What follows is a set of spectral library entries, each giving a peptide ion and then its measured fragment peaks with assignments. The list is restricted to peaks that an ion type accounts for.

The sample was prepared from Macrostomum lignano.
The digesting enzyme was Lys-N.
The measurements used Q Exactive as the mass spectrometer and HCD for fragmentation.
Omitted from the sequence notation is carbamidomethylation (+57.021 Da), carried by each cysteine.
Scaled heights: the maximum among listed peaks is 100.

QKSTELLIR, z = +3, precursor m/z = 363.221
101.072/4 <a1>
102.056/16 <imm E>
112.088/3 <imm R-17>
158.093/8 <y1-17>
171.077/4 <internal-ST-18>
175.119/65 <y1>
189.087/2 <internal-ST>
199.181/21 <internal-LL-28>
201.148/5 <y3^2+>
227.176/11 <internal-LL>
239.151/9 <b2-18>
240.135/22 <b2-17>
257.162/2 <b2>
271.177/18 <y2-17>
288.203/77 <y2>
300.119/5 <internal-STE-18>
318.130/4 <internal-STE>
327.167/6 <b3-17>
384.261/6 <y3-17>
401.288/100 <y3>
428.214/7 <b4-17>
514.372/42 <y4>
556.274/9 <b5-18>
557.256/7 <b5-17>
574.284/4 <b5>
625.403/6 <y5-18>
643.414/6 <y5>
669.358/5 <b6-18>
744.464/4 <y6>
831.495/8 <y7>
Assignment confidence: 99%

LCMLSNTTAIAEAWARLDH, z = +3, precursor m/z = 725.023
104.053/24 <imm M>
110.072/18 <imm H>
133.043/9 <imm C(cam)>
156.077/38 <y1>
159.092/8 <imm W>
173.092/4 <internal-TA>
183.113/4 <internal-LS-18>
201.087/5 <internal-AE>
201.123/4 <internal-LS>
202.083/8 <internal-SN>
216.098/9 <internal-NT>
217.137/17 <internal-ML-28>
245.132/8 <internal-ML>
246.127/24 <a2>
264.084/11 <internal-CM-28>
271.104/10 <y2>
274.122/100 <b2>
285.120/6 <internal-SNT-18>
292.079/15 <internal-CM>
303.130/7 <internal-SNT>
384.188/4 <y3>
405.163/28 <b3>
540.289/7 <y4>
611.327/13 <y5>
797.406/18 <y6>
828.412/7 <y15^2+>
868.444/21 <y7>
997.486/20 <y8>
1068.524/45 <y9>
1181.608/21 <y10>
1252.644/14 <y11>
1353.695/9 <y12>
Assignment confidence: 99%

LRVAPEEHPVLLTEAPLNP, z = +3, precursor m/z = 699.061
102.056/15 <imm E>
110.072/20 <imm H>
116.071/100 <y1>
169.097/6 <internal-AP>
169.134/8 <internal-PV-28>
183.150/36 <internal-PL-28>
187.144/10 <internal-LT-28>
197.129/16 <internal-PV>
211.145/29 <internal-PL>
212.103/13 <y2-18>
213.087/26 <y2-17>
215.139/9 <internal-LT>
228.135/5 <internal-LN>
230.114/33 <y2>
231.098/5 <internal-TE>
302.135/7 <internal-TEA>
310.213/12 <internal-PVL>
325.187/62 <b6-17^2+>
326.171/13 <y3-17>
396.225/4 <internal-APLN>
440.251/8 <y4>
440.298/5 <b4>
466.752/26 <b8^2+>
515.278/12 <b9^2+>
564.812/52 <b10^2+>
621.355/68 <b11^2+>
666.395/7 <b6>
677.897/36 <b12^2+>
719.416/45 <b13-18^2+>
728.421/11 <b13^2+>
783.937/30 <b14-18^2+>
792.942/38 <b14^2+>
795.438/11 <b7>
819.456/7 <b15-18^2+>
828.461/40 <b15^2+>
932.497/31 <b8>
1128.617/6 <b10>
Assignment confidence: 99%